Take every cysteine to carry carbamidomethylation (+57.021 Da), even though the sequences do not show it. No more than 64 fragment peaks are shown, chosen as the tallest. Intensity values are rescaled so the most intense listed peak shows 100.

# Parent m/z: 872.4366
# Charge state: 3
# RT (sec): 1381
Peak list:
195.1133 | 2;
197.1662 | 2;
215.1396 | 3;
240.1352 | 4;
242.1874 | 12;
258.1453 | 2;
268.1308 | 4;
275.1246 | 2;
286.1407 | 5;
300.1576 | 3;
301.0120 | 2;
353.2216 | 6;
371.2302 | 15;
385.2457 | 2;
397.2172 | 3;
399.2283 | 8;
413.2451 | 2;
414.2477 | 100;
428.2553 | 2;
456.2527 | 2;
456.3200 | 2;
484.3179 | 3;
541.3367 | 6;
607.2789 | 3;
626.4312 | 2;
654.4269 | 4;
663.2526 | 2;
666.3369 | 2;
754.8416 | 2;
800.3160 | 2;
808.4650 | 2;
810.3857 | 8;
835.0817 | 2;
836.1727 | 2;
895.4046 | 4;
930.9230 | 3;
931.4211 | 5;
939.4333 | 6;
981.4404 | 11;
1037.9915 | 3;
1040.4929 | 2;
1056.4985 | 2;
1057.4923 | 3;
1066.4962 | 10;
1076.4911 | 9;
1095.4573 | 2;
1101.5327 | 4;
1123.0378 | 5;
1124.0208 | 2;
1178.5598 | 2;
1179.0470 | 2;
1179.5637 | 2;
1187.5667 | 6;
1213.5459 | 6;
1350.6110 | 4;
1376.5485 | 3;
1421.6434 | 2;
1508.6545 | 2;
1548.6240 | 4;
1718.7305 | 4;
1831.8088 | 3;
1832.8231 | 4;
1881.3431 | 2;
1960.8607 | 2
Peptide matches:
* LKELGITAGSHSAHHHESGHDPAAR - 0.99
Modifications: none
Formula: C110H171N39O36
Share of listed intensity explained: 79%
Bond coverage: 16 of 24
Precursor neutral mass: 2614.288 Da
Residues whose order the peaks leave open: L1-K2, G9-H11, S18-G19, H20-D21, P22-R25
What each peak is: 215.14: IT internal; 240.14: PAA internal; 242.19: b2+; 258.15: KE internal; 275.12: HH internal; 300.16: ELG internal; 353.22: b3-H2O+; 371.23: b3+; 385.25: LGIT internal; 397.22: y4-NH3+; 414.25: y4+; 428.26: KELG internal; 456.32: a4+; 484.32: b4+; 541.34: b5+; 607.28: y11++; 654.43: b6+; 666.34: y6+; 754.84: y14++; 810.39: y8+; 895.40: y17++; 930.92: y18++; 931.42: y18++ isotope; 939.43: y9+; 981.44: y19++; 1037.99: y20++; 1057.49: y21-H2O++; 1066.50: y21++; 1076.49: y10+; 1101.53: b21++; 1123.04: y22++; 1178.56: y23-H2O++; 1179.05: y23-NH3++; 1187.57: y23++; 1213.55: y11+; 1350.61: y12+; 1421.64: y13+; 1508.65: y14+

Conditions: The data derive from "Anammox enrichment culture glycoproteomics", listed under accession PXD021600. Organisms in this study: Candidatus Kuenenia stuttgartensis and Candidatus Brocadia sapporoensis. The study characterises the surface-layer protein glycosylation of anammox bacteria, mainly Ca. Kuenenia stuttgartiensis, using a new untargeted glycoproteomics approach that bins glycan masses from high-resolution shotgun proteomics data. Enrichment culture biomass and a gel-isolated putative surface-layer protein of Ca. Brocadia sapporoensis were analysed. Sample details: material: enrichment culture biomass. Protease: trypsin. For these measurements the instrument was Q Exactive and fragmentation was done by HCD.